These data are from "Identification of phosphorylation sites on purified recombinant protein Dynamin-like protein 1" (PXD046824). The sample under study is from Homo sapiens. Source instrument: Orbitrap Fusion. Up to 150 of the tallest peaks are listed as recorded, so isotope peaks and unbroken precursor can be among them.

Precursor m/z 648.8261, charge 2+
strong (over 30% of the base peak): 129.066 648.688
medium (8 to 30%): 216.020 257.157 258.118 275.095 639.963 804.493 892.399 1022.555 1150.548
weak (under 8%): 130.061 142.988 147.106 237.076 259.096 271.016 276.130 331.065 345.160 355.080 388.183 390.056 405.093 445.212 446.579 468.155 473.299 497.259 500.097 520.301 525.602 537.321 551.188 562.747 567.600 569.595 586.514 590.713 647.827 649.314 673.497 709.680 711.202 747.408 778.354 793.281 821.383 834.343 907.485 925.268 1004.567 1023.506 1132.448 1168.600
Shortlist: none found
Measured neutral mass: 1295.638 Da